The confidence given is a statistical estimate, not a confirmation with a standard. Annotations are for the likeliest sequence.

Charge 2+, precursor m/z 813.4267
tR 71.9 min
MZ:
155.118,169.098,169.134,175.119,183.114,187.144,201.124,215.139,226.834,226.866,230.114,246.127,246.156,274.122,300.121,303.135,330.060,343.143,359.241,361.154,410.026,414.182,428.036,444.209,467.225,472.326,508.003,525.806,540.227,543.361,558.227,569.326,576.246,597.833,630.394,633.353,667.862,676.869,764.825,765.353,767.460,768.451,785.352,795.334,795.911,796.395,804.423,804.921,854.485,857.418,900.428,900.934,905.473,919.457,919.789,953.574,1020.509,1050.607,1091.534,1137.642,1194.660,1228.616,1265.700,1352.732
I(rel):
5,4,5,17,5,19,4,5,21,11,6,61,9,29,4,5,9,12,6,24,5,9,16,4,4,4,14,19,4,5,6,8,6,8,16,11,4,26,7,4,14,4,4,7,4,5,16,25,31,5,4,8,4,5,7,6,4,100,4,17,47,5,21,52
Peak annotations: 175.12 (y1), 246.16 (y2), 359.24 (y3), 472.33 (y4), 543.36 (y5), 630.39 (y6), 767.46 (y7), 854.49 (y8), 1050.61 (y10), 525.81 (y10²⁺), 1137.64 (y11), 569.33 (y11²⁺), 1194.66 (y12), 597.83 (y12²⁺), 1265.70 (y13), 633.35 (y13²⁺), 1352.73 (y14), 676.87 (y14²⁺), 274.12 (b2), 361.15 (b3), 576.25 (b6), 667.86 (y14-H2O²⁺), 343.14 (b3-H2O), 414.18 (b4-H2O), 246.13 (a2), 804.42 (precursor-H2O²⁺), 804.92 (precursor-NH3²⁺), 183.11 (internal LS-H2O), 201.12 (internal LS)
Sequences that fit:
  C(+57.02)LSAGSPVSHSALIAR - 99%
Modifications: carbamidomethylation on C1; Precursor mass error: +2.0 ppm; Share of listed intensity explained: 72%; Backbone bonds with an ion: 13 of 15; Protein match: PEP-dependent dihydroxyacetone kinase, phosphoryl donor subunit DhaM (dhaM, P37349); Protein positions: 421-436; Species: Escherichia coli; Precursor neutral mass: 1624.839 Da; Termini: one end was not made by the enzyme

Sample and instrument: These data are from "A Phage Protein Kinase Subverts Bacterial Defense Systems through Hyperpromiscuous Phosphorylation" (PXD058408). The sample originates from Escherichia coli. Sample details: material: cells. Digestion protease: trypsin. The fragments were produced by HCD.